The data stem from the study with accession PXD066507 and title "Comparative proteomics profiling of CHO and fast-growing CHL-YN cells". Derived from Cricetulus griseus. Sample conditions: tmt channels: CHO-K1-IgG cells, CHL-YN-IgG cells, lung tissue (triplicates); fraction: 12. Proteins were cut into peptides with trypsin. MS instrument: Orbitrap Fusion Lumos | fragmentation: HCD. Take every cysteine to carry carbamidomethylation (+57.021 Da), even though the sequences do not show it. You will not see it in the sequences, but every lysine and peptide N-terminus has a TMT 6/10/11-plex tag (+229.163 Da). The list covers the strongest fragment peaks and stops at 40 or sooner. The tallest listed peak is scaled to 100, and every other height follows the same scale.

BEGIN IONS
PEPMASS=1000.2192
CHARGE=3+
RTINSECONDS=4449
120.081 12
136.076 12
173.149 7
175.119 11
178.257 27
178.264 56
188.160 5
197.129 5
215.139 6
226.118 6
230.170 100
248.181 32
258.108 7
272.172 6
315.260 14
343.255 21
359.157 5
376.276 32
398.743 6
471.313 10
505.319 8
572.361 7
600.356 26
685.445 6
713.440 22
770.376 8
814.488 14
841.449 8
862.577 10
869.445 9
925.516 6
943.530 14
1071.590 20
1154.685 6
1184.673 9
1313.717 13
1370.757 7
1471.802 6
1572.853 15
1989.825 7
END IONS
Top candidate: IQEITEQLEITTSEYEKEK (prob. 99%)
Mods: only the fixed ones
Formula: C124[13C]12H223N26[15N]3O45
Precursor error: -0.3 ppm
Bonds covered: 16 of 18
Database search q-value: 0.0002
Observed mass: 2997.636 Da
Order not fixed by the main ion series: S13-E14, Y15-E16
Fragment assignments: 376.276 [y1]; 505.319 [y2]; 862.577 [y3]; 1154.685 [y5]; 1370.757 [y7]; 1471.802 [y8]; 1572.853 [y9]; 343.255 [b1]; 471.313 [b2]; 600.356 [b3]; 713.440 [b4]; 814.488 [b5]; 943.530 [b6]; 1071.590 [b7]; 1184.673 [b8]; 1313.717 [b9]; 925.516 [b6-H2O]; 315.260 [a1]; 572.361 [a3]; 685.445 [a4]; 197.129 [internal-IT-H2O]; 215.139 [internal-IT]; 258.108 [internal-QE]; 359.157 [internal-TEQ]; 136.076 [immonium Y]; 230.170 [intact tag]